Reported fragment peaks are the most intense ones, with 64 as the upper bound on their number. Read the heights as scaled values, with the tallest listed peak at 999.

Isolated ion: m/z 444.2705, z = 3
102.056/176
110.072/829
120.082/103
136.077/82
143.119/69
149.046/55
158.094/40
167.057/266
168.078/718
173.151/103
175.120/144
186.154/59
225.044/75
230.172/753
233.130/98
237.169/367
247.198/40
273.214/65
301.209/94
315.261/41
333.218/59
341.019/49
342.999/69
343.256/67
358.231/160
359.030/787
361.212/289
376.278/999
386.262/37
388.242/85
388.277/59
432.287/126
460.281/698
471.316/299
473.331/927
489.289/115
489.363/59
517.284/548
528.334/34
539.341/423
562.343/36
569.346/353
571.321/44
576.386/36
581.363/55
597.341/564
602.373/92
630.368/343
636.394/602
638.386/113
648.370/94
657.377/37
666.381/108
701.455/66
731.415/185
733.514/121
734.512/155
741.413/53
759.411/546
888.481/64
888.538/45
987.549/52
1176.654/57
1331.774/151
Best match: [TMT6plex]-ASELEVPK[TMT6plex]
Probability correct: 99%
Mods: a TMT 6/10/11-plex tag on the N-terminus and a TMT 6/10/11-plex tag on K8; Molecular formula: C54[13C]8H105N11[15N]2O18; Taxon: Cupriavidus necator; Order not fixed by the main ion series: none
Interpreted peaks: 376.278 y1 +K[TMT6plex], 473.331 y2 +P, 237.169 y2 2+, 301.209 b1 +[TMT6plex]-A, 388.242 b2 +S, 517.284 b3 +E, 630.368 b4 +L, 759.411 b5 +E, 273.214 a1, 489.289 a3, 602.373 a4, 731.415 a5, 102.056 Imm-E, 230.172 tag ion

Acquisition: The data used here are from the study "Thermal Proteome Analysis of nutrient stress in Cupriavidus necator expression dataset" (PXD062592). Sampled organism(s): Cupriavidus necator H16. Experimental condition: strain: H16; material: cells. Enzyme used for proteolysis: trypsin. Instrument of acquisition: Q Exactive. The software merged each recognised isotope cluster into one peak at charge 1.